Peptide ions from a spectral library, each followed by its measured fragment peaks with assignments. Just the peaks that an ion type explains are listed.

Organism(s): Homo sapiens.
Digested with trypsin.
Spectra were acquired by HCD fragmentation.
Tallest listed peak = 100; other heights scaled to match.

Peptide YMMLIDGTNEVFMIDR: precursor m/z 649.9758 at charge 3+
120.081	38	imm(F)
136.076	29	imm(Y)
175.119	43	y1
199.180	17	internal LI-CO
227.175	7	internal LI
245.132	7	internal ML
267.117	24	a2
295.111	27	b2
403.230	29	y3
426.151	17	b3
534.269	36	y4
539.235	13	b4
681.339	100	y5
780.409	25	y6
909.441	13	y7
1023.501	8	y8
Estimated confidence: 0.99

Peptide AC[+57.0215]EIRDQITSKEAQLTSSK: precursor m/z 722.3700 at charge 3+
129.102	100	y1-H2O
130.086	12	y1-NH3
147.113	15	y1
216.135	13	y2-H2O
232.075	9	b2
234.147	7	y2
321.176	12	y3
422.227	7	y4
437.197	10	b7^2
716.355	15	b12^2
734.407	25	y7
745.331	10	b6
863.440	29	y8
873.386	38	b7
902.997	9	y16^2
958.475	11	a8
986.467	26	b8
1078.560	10	y10
1087.510	8	b9
Estimated confidence: 0.99

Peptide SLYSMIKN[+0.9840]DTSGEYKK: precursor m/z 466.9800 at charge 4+
129.102	37	y1-H2O
130.086	3	y1-NH3
136.075	79	imm(Y)
147.112	9	y1
173.128	100	a2
201.123	12	b2
223.107	16	internal YS-CO
251.101	6	internal YS
292.166	3	internal YK
438.270	5	y3
555.597	6	y14^3
585.785	12	y10^2
624.326	6	y5
642.320	10	y11^2
707.847	12	y12^2
711.361	6	y6
751.361	32	y13^2
1042.457	8	y9
1170.544	2	y10
Estimated confidence: 0.99